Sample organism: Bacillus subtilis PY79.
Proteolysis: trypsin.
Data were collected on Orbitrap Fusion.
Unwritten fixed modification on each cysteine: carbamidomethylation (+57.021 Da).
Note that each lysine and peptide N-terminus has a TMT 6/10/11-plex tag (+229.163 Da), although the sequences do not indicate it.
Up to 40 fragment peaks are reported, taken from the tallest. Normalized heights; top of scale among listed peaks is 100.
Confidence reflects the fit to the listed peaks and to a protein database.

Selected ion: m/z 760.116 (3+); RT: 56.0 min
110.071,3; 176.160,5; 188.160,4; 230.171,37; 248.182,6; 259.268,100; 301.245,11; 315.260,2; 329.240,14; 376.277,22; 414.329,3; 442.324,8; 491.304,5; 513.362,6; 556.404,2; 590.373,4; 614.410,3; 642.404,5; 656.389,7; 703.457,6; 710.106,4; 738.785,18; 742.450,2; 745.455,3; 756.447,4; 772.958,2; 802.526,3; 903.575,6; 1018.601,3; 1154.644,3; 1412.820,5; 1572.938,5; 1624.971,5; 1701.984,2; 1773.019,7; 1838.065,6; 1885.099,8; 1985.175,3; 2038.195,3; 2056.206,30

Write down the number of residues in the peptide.
Number of residues: 15.

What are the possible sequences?
VIAEM[Oxidation]GGKDTVLVDK
Est. probability: 99%

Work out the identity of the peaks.
- tag ion, 230.17
- a1, 301.25
- b1, 329.24
- y1, 376.28
- a2, 414.33
- b2, 442.32
- y2, 491.30
- b3, 513.36
- y3, 590.37
- a4, 614.41
- b4, 642.40
- y4, 703.46
- precursor-CH4SO(3+), 738.79
- y10(2+), 745.46
- y5, 802.53
- y6, 903.58
- y7, 1018.60
- b10-CH4SO, 1412.82
- y11-CH4SO, 1572.94
- b12-CH4SO, 1624.97
- y12-CH4SO, 1701.98
- y13-CH4SO, 1773.02

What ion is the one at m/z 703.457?
m/z 703.457 = y4; the last 4 residues (LVDK), charge 1+.

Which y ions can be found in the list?
y1, y2, y3, y4, y5, y6, y7 and y10.